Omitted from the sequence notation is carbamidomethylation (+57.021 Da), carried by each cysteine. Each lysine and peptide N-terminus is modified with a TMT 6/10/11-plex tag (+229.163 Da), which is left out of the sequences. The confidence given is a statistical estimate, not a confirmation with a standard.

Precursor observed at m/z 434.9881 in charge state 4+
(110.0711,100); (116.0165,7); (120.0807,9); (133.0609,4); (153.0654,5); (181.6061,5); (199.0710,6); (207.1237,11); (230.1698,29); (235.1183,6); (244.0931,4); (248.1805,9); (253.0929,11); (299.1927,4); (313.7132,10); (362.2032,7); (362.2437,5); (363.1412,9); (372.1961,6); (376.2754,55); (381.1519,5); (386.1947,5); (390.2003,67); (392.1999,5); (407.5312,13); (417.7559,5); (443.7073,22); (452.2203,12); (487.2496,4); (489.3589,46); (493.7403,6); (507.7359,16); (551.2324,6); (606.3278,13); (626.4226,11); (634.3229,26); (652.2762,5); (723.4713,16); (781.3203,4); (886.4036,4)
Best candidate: CPFHDQPHLK (confidence 0.99)
Backbone bonds with an ion: 9 of 9; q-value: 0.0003; Protein: Cystatin-C (CST3, P01034); Observed mass: 1735.923 Da; Cleavage: one end was not made by the enzyme; Order not shown by the fragments: none
Peak labels: y1 376.28 | y2 489.36 | y3 626.42 | y3^2 313.71 | y4 723.47 | b1 390.20 | b2 487.25 | b3 634.32 | b4^2 386.19 | b5 886.40 | b5^2 443.71 | b6^2 507.74 | y5-NH3^2 417.76 | a1 362.20 | a3 606.33 | internal PH-CO 207.12 | internal PH 235.12 | internal DQ 244.09 | internal HD 253.09 | internal HDQ 381.15 | immonium H 110.07 | immonium F 120.08 | tag ion 230.17

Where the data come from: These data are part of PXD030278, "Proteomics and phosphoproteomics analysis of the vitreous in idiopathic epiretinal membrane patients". Taxon: Homo sapiens. The study characterizes the vitreous proteome and phosphoproteome of patients with idiopathic epiretinal membrane, compared with patients with idiopathic macular hole as controls, to find fibrosis-related biomarkers and therapeutic targets. Samples were TMT-labelled and pooled, with parallel reaction monitoring used for verification. Digestion protease: trypsin. Acquisition: HCD on Orbitrap Exploris 480.